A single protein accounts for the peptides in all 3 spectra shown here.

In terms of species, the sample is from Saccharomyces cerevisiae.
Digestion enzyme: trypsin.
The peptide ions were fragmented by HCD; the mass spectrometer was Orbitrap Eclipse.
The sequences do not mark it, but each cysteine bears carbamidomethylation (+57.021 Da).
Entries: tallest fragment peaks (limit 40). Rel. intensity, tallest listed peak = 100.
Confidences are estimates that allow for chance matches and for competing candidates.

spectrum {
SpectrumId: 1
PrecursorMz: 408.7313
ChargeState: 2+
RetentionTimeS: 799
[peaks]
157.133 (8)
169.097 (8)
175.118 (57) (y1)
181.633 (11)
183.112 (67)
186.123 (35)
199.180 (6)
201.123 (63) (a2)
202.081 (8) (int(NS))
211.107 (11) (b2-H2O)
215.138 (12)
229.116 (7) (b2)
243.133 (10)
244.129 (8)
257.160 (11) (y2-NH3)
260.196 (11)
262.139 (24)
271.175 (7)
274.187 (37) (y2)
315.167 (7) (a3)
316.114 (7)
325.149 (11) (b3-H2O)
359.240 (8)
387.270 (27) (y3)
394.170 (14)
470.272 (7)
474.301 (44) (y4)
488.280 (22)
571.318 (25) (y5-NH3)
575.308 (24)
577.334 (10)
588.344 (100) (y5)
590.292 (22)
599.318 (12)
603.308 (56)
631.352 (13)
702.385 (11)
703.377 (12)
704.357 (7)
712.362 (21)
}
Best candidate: EVNSLVR (very strong, 98%)

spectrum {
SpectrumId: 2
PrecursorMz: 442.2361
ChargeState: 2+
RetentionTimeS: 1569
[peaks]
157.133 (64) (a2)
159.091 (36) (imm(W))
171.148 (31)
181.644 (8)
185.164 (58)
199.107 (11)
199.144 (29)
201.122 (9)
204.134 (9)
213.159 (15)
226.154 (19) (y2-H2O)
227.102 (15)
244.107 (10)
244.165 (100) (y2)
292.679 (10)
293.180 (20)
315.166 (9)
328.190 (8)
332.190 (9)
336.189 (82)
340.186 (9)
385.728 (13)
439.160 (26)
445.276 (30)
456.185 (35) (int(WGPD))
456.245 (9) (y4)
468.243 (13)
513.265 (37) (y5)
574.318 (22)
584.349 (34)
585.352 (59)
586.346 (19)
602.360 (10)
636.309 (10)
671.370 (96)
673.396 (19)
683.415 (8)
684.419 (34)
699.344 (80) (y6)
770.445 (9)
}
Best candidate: AIWGPDPK (very strong, 98%)

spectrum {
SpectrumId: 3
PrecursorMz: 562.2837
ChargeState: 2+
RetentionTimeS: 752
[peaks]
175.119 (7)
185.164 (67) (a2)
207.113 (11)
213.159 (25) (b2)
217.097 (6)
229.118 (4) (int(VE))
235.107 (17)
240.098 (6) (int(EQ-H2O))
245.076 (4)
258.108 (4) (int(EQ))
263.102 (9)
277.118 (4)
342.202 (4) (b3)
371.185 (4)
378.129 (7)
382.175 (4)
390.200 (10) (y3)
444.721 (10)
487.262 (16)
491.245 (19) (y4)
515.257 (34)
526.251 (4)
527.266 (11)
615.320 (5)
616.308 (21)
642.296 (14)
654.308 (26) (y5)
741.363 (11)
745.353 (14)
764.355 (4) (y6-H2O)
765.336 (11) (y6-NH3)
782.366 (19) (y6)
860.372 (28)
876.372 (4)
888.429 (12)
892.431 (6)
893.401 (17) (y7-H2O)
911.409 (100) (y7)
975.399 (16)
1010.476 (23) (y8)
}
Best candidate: IVEQYTNEK (very strong, 99%)

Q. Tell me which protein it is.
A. Vacuolar protein-sorting-associated protein 24 (VPS24, P36095).

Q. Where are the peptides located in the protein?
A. AIWGPDPK (7-14), EVNSLVR (114-120), IVEQYTNEK (170-178).

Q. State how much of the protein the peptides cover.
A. Sequence coverage is 11% (24 of 224 residues).